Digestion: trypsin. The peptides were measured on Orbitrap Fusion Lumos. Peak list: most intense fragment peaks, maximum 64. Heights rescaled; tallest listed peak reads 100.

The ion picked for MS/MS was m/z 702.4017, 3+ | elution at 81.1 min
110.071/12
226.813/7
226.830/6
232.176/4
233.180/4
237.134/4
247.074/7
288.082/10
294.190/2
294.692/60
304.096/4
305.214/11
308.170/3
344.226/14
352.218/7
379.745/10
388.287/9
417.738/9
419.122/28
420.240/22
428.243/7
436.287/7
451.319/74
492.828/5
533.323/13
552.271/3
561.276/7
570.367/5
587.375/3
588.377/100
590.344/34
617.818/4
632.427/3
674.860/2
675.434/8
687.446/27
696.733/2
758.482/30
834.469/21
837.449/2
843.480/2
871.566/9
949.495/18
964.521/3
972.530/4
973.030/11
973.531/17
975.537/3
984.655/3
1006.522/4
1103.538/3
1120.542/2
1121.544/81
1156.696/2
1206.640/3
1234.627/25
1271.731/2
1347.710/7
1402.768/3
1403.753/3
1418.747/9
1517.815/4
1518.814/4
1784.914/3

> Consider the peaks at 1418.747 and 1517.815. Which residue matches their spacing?
Observed difference: 99.068. Matching residue: valine (V). Residue mass: 99.068.

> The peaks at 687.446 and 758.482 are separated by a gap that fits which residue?
Measured gap 71.036 versus residue mass 71.037: a match to alanine (A).

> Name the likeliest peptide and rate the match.
[TMTpro]-DIGIMDGDLLAVHK[TMTpro]
Probability correct: 0.99

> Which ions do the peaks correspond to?
imm. H: 110.071
int. VH: 237.134
int. MD: 247.074
int. DGD: 288.082
y2²⁺: 294.692
int. MDG: 304.096
tag ion: 305.214
int. AVH: 308.170
y3²⁺: 344.226
y4²⁺: 379.745
int. MDGD: 419.122
b1: 420.240
y5²⁺: 436.287
y1: 451.319
y6²⁺: 492.828
b2: 533.323
y2-H2O: 570.367
y2: 588.377
b3: 590.344
y3: 687.446
y4: 758.482
b5: 834.469
y13²⁺: 843.480
y5: 871.566
b6: 949.495
y6: 984.655
b7: 1006.522
b8-H2O: 1103.538
b8: 1121.544
y8: 1156.696
a9: 1206.640
b9: 1234.627
y9: 1271.731
b10: 1347.710
y10: 1402.768
b11: 1418.747
b12: 1517.815
b12 isotope: 1518.814

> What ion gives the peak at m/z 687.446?
Peak m/z 687.446 -> y3: the last 3 residues (VHK), charge 1+.